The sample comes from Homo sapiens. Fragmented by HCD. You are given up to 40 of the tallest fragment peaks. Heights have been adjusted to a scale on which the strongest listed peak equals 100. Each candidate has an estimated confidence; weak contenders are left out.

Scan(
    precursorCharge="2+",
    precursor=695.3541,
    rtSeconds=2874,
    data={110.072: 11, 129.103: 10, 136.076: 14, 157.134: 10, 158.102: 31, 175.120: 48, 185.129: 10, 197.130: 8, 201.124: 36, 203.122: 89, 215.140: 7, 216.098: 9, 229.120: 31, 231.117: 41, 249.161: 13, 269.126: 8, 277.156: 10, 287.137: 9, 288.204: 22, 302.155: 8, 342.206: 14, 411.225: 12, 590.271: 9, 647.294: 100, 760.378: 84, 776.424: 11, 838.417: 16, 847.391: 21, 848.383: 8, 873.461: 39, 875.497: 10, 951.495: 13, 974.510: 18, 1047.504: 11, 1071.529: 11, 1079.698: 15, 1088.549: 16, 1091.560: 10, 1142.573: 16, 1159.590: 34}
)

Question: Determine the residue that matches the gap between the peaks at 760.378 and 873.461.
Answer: The spacing comes out at 113.083. That corresponds to leucine or isoleucine (L/I), residue mass 113.084.

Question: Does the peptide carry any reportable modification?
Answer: No, there is none to report.

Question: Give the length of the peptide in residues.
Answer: 12 amino acid residues.

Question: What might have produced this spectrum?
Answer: MVANTLIGNWDR (confidence 99%)

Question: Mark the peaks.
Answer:
mz,ion
175.120,y1
590.271,y4
647.294,y5
760.378,y6
873.461,y7
974.510,y8
1088.549,y9
1159.590,y10
231.117,b2
302.155,b3
1071.529,y9-NH3
1142.573,y10-NH3
203.122,a2
197.130,int TL-H2O
215.140,int TL
216.098,int NT
269.126,int ANT-H2O
287.137,int ANT

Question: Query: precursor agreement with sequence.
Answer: The error is +4.7 ppm relative to the theoretical m/z of 695.3508.

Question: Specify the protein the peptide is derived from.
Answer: Mitochondrial-processing peptidase subunit beta (PMPCB, O75439), residues 314 to 325.

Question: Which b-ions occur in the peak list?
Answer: b2 and b3.